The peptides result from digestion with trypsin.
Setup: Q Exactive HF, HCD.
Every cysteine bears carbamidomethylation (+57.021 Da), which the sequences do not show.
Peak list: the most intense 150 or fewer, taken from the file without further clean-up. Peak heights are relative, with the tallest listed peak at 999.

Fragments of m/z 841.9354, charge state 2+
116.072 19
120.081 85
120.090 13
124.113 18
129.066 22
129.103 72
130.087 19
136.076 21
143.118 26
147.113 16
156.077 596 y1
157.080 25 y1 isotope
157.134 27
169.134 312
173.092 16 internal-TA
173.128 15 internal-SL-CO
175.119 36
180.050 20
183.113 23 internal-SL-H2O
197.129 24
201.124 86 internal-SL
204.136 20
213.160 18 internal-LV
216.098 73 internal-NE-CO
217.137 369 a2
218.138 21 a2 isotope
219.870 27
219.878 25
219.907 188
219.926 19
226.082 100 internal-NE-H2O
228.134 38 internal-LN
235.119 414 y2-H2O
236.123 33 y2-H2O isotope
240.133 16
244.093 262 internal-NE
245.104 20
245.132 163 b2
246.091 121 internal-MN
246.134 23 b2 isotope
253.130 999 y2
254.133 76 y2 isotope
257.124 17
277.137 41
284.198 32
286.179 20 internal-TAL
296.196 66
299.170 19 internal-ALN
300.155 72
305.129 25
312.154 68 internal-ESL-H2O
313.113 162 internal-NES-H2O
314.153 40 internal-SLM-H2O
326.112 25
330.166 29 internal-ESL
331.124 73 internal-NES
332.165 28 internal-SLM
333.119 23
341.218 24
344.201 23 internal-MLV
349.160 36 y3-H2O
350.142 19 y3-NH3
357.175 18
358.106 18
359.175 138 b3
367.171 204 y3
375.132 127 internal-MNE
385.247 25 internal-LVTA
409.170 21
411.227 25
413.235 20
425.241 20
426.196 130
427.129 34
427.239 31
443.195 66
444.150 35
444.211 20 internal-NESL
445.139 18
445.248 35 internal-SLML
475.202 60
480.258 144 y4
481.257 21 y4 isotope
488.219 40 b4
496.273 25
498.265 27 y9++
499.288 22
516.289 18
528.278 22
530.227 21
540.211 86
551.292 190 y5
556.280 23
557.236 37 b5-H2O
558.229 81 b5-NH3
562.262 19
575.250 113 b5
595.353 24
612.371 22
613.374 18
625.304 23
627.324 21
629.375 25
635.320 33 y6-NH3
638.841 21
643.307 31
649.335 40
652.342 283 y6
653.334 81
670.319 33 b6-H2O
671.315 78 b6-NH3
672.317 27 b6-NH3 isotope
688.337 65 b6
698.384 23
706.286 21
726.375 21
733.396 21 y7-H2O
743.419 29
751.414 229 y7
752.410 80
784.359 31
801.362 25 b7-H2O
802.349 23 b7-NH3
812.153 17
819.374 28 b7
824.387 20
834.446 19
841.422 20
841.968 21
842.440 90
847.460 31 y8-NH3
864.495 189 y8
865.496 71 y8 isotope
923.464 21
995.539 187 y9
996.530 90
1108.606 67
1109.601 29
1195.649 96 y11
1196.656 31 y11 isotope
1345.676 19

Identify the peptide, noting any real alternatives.
IMNESLMLVTALNPH (secure)